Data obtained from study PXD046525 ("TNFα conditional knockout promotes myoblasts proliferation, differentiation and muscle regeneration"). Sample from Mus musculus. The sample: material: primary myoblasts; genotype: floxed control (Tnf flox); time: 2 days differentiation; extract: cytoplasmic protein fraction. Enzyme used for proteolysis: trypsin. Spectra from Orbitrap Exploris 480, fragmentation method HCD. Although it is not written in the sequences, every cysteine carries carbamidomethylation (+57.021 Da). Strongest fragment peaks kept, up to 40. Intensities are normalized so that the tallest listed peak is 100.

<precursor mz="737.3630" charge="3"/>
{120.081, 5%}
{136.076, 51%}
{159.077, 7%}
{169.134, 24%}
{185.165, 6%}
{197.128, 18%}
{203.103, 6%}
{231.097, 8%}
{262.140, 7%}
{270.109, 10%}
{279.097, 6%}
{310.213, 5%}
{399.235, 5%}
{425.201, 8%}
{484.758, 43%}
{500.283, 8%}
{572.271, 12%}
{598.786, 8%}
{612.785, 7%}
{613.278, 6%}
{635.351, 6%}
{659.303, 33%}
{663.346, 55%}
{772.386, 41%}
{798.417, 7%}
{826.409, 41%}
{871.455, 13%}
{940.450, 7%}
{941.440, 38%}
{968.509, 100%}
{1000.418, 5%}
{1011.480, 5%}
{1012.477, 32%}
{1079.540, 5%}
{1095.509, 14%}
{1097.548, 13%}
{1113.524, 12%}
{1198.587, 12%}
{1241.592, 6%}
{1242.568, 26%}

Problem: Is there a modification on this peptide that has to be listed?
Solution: Yes, deamidation on N7.

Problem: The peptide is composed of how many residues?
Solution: 18 residues.

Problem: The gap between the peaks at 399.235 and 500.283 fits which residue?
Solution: Peak-to-peak difference 101.048; matches threonine (T), residue mass 101.048.

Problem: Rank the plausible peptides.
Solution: RLETYYN(+0.98)ATEPVISFYDK
Probability: 0.98

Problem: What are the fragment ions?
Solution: 968.51 y8; 663.35 b5; 136.08 imm(Y); 484.76 y8(2+); 826.41 b6; 772.39 y6; 941.44 b7; 659.30 y5; 1012.48 b8; 1242.57 b10; 169.13 internal PV-CO; 197.13 internal PV; 1095.51 b9-H2O; 1097.55 y9; 871.46 y7; 1198.59 y10; 572.27 y4; 1113.52 b9; 500.28 b4; 425.20 y3; 231.10 internal ET; 262.14 y2; 612.79 b10-H2O(2+); 798.42 a6; 203.10 internal ET-CO; 635.35 a5; 279.10 internal YN(+0.98); 613.28 b10-NH3(2+); 310.21 internal PVI; 399.24 b3; 1079.54 y9-H2O; 120.08 imm(F)

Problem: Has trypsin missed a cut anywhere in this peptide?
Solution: 1; cleavage was missed after R1.

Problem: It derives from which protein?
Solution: Adenylate kinase isoenzyme 1 (Ak1, Q9R0Y5), residues 149 to 166.